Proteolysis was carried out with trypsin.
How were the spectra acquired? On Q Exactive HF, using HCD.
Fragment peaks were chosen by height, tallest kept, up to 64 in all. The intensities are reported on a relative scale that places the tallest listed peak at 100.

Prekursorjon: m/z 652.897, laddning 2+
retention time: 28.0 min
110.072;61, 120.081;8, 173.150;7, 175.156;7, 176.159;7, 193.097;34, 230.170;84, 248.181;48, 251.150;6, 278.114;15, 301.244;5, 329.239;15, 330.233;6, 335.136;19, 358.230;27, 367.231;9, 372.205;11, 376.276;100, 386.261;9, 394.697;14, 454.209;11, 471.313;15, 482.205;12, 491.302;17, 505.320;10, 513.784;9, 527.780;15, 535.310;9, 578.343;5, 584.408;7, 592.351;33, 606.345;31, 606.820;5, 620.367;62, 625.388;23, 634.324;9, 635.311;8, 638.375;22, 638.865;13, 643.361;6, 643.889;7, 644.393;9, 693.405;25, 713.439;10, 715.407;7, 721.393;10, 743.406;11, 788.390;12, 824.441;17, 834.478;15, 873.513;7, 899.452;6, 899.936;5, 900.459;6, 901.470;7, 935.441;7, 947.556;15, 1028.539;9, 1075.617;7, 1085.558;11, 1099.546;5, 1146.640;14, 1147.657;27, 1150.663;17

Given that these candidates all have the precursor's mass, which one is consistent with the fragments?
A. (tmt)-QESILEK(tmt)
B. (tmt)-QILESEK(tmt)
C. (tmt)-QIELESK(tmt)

Select B ((tmt)-QILESEK(tmt)). Ion types: b and y; matched: 4 for A, 9 for B and 7 for C.

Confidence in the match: 0.99
Fragment assignments: cleaved tag = 230.170, a1 = 330.233, b1 = 358.230, y1 = 376.276, b2 = 471.313, y2 = 505.320, y3 = 592.351, prec-H2O++ = 643.889, prec-H2O++ isotope = 644.393, b4 = 713.439, y4 = 721.393, y5 = 834.478, y6 = 947.556